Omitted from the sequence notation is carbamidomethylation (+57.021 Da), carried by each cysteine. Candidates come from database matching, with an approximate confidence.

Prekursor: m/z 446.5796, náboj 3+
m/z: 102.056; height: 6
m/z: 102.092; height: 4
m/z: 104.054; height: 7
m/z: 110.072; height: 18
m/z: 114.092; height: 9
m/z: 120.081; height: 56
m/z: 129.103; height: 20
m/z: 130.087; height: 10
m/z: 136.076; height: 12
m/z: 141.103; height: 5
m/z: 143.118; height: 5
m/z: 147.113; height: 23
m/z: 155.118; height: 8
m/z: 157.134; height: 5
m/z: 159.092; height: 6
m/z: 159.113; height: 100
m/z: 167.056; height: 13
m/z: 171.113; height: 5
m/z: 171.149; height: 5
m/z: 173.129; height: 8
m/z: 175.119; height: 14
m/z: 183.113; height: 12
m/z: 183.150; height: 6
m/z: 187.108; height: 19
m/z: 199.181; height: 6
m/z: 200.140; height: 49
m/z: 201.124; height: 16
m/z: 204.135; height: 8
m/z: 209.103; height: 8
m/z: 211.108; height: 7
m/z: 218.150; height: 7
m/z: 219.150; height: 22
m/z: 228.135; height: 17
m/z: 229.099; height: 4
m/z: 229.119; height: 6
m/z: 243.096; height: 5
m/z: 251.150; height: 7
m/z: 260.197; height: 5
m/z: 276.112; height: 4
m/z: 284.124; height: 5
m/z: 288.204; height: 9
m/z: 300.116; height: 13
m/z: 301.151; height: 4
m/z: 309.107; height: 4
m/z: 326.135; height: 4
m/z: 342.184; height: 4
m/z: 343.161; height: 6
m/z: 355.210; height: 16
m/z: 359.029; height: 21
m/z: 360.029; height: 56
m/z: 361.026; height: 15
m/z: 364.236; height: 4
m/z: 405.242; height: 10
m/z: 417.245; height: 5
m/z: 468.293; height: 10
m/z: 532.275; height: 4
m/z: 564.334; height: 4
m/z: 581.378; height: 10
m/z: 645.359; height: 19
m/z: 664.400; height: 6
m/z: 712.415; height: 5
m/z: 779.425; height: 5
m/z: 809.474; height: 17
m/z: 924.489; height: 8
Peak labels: a(2) 159.113 | y(2)-H2O 200.140 | y(1) 147.113 | y(1)-H2O 129.103 | b(2) 187.108 | H immonium 110.072 | y(7) 809.474 | y(2)-NH3 201.124 | y(3) 355.210 | y(7)^2 405.242 | y(1)-NH3 130.087 | y(5) 581.378 | y(4) 468.293 | y(8) 924.489 | M immonium 104.054 | y(2) 218.150 | int NID 343.161 | y(6) 712.415 | b(3)-NH3 284.124 | int PMI 342.184 | b(3) 301.151 | int ILH 364.236
Assignment: SVNIDPMILHAK, confident, 99%
Chemical formula: C59H100N16O17S
Error: -0.3 ppm
Matched intensity: 45%
Bond coverage: 10 of 11
Protein: ATP-dependent RNA helicase (CELE_F55F8.2, P91340)
Organism: Caenorhabditis elegans

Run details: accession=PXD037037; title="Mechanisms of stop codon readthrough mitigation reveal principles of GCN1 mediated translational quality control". Species in the dataset: Caenorhabditis elegans and Homo sapiens. Protease: trypsin. Fragmentation was carried out by HCD, with Q Exactive HF as the instrument.